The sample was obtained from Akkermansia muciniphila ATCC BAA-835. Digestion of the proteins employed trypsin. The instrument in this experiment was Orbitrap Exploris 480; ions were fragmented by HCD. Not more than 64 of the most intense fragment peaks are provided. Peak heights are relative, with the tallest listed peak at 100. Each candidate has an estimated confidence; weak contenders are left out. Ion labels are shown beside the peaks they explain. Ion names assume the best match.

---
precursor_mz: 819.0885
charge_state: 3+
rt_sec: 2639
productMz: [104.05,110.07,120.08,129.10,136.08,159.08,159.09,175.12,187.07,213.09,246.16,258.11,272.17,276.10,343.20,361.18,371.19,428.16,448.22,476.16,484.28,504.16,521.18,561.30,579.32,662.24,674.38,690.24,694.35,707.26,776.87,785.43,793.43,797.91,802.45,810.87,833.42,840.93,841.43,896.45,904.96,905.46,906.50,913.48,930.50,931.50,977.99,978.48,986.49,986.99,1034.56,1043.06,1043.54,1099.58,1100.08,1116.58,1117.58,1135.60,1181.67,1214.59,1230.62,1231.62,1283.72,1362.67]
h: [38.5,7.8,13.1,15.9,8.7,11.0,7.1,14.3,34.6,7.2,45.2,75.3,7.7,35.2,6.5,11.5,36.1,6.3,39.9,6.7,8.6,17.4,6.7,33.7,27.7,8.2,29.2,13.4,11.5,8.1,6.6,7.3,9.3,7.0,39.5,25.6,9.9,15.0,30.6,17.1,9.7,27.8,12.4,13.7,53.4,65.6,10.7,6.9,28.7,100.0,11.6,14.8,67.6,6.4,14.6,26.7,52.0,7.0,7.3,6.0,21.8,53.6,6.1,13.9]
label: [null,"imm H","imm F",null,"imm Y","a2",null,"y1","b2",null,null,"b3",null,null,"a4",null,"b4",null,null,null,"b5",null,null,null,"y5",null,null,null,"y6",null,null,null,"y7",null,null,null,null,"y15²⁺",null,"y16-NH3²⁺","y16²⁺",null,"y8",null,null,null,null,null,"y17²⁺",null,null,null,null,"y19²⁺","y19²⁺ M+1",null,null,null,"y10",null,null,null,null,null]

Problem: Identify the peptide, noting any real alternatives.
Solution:
1) DAALLYQSACHTFKLVDGAYIR (prob. 99%)
Likely co-fragmented peptide: SGMMNWQQLLSDAR, charge 2, m/z 818.89; its peaks: y2 246.16 | b3 276.10 | y3 361.18 | y4 448.22 | b5 521.18 | y5 561.30 | y6 674.38 | b6 707.26 | y7 802.45 | y8 930.50 | y9 1116.58 | y10 1230.62